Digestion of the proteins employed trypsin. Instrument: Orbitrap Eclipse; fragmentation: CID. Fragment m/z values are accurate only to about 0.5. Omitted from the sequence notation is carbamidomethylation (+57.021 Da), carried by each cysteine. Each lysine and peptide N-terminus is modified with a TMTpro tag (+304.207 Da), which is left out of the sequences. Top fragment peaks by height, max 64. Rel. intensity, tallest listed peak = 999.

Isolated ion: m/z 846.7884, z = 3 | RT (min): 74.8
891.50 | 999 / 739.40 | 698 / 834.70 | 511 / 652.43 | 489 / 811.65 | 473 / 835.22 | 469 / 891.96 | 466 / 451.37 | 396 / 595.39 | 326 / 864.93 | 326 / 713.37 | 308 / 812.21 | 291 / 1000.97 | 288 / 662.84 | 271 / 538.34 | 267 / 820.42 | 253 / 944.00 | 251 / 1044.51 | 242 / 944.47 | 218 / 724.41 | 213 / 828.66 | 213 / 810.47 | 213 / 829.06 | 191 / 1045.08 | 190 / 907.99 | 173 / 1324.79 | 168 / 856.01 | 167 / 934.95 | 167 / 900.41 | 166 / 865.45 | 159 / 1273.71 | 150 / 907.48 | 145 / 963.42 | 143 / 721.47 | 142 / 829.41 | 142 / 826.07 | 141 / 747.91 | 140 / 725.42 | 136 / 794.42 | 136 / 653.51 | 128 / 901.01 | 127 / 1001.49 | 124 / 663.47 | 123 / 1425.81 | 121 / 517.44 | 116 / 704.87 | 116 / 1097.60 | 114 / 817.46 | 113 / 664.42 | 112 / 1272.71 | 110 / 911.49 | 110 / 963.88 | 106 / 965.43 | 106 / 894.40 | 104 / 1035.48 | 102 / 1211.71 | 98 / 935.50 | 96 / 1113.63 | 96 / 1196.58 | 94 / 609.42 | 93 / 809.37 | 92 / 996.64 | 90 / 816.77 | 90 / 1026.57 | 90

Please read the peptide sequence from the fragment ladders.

Precursor m/z = 846.7884, charge = 3+, neutral mass = 2537.343 Da.

Beginning at water plus a proton (19.018), read the y ions from the C-terminus:
y1 451.37: +432.35 = K(+304.21)
y2 538.34: +86.97 = S
y3 595.39: +57.05 = G
y4 652.43: +57.04 = G
y5 739.40: +86.97 = S
y6 810.47: +71.07 = A
y7 911.49: +101.02 = T
y8 1026.57: +115.08 = D
y9 1113.63: +87.06 = S
What is left from the last y ion to MH+: 1424.72 = a gap, not read here

From the N-terminus, the b series, with one proton (1.007) as its origin:
b2 517.44: +516.43 = possibly D + P, or L/I + V, after taking off the terminal +304.21
b ion 996.64: +479.20 = a gap, not read here
b ion 1097.60: +100.96 = T
b ion 1211.71: +114.11 = N
b ion 1324.79: +113.08 = L/I
b ion 1425.81: +101.02 = T

From these steps alone: [gap 516.43][gap 479.20]TNLTSDTASGGSK. L = Leu or Ile.

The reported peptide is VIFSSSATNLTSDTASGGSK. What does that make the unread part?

Gap 516.43 -> (+304.21)-VI (516.360)
Gap 479.20 -> FSSSA (479.202)
Peptide mass: 2537.347 Da (calculated).

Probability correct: 99%
Identified fragments: 451.37 [y1]; 538.34 [y2]; 595.39 [y3]; 652.43 [y4]; 739.40 [y5]; 810.47 [y6]; 911.49 [y7]; 1026.57 [y8]; 1113.63 [y9]; 517.44 [b2]; 996.64 [b7]; 1097.60 [b8]; 1211.71 [b9]; 1324.79 [b10]; 662.84 [b10++]; 1425.81 [b11]; 713.37 [b11++]; 864.93 [b14++]; 900.41 [b15++]; 944.00 [b16++]; 1000.97 [b18++]; 1044.51 [b19++]; 907.48 [b6-H2O]; 747.91 [b12-H2O++]; 856.01 [b14-H2O++]; 891.50 [b15-H2O++]; 934.95 [b16-H2O++]; 1035.48 [b19-H2O++]; 721.47 [y12++ or y5-H2O]; 894.40 [y16++ or y7-NH3]; 653.51 [y4 M+1]